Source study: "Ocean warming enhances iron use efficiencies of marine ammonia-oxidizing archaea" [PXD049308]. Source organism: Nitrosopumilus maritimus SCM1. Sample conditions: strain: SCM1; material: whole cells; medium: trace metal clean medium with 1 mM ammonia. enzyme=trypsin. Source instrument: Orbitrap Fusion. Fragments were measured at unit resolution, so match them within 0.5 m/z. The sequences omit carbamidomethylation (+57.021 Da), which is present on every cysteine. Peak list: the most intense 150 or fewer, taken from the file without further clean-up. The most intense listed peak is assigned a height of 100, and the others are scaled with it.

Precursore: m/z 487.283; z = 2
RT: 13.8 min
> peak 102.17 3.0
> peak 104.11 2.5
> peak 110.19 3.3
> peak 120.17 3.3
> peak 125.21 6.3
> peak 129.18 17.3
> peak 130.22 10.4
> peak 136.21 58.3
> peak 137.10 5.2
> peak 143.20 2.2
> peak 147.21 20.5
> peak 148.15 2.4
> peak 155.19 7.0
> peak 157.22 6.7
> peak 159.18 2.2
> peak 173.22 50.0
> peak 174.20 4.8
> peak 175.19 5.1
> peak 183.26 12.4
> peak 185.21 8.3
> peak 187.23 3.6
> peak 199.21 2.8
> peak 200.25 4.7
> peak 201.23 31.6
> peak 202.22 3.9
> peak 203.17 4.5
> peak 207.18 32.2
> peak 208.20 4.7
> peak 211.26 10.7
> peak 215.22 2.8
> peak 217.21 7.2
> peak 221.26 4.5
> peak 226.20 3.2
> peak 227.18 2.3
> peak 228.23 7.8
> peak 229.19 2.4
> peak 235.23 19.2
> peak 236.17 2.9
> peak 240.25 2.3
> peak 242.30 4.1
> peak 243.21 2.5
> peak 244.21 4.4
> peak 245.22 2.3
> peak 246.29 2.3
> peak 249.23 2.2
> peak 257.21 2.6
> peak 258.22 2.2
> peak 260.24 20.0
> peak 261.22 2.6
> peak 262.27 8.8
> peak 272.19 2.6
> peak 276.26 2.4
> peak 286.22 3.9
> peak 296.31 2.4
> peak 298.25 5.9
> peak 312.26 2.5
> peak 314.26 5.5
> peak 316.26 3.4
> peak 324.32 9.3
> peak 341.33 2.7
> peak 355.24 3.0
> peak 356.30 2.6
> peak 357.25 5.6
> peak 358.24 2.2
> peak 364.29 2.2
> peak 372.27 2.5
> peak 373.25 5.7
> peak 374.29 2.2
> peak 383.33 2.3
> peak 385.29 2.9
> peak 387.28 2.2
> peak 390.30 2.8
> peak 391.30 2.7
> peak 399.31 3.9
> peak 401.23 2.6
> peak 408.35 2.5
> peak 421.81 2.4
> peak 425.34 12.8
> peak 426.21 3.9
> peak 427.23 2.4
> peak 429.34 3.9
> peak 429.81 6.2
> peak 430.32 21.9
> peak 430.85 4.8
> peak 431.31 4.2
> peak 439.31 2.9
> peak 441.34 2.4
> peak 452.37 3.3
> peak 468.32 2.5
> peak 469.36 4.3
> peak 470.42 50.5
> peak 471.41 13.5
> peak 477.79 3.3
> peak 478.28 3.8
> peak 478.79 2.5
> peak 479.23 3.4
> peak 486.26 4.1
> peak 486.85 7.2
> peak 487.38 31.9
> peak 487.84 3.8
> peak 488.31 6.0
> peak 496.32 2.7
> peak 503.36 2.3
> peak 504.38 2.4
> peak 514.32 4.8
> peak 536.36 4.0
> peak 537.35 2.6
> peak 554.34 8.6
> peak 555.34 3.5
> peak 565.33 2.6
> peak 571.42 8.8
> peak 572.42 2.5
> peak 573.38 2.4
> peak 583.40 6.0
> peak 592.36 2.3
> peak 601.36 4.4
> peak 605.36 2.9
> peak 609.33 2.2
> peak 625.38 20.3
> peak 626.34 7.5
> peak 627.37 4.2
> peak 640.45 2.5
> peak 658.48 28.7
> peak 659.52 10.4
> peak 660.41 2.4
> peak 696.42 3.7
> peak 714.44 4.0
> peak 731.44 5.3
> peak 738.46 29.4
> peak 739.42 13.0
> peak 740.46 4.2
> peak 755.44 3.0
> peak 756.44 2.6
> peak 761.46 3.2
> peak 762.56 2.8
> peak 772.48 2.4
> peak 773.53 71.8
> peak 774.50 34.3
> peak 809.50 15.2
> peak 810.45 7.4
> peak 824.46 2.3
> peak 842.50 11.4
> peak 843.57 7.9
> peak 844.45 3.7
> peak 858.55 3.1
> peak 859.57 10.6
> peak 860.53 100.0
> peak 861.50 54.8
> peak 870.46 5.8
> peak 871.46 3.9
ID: LSDSTPIIK [high, 99%]
Chemical formula: C43H76N10O15
Theoretical neutral mass: 972.5492 Da
Bond coverage: 8 of 8
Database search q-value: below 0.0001
From protein: NurA domain-containing protein (Nmar_1242, A9A1F9)
Organism: Nitrosopumilus maritimus
Observed mass: 972.551 Da
Peak identities: 129.18 (y1-H2O); 147.21 (y1); 173.22 (a2); 183.26 (b2-H2O); 201.23 (b2); 260.24 (y2); 298.25 (b3-H2O); 316.26 (b3); 385.29 (b4-H2O); 470.42 (y4); 471.41 (y4 13C); 504.38 (b5); 554.34 (y5-NH3); 555.34 (y5-NH3 13C); 571.42 (y5); 572.42 (y5 13C); 583.40 (b6-H2O); 601.36 (b6); 640.45 (y6-H2O); 658.48 (y6); 659.52 (y6 13C); 696.42 (b7-H2O); 714.44 (b7); 773.53 (y7); 774.50 (y7 13C); 809.50 (b8-H2O); 810.45 (b8-H2O 13C); 842.50 (y8-H2O); 860.53 (y8); 861.50 (y8 13C)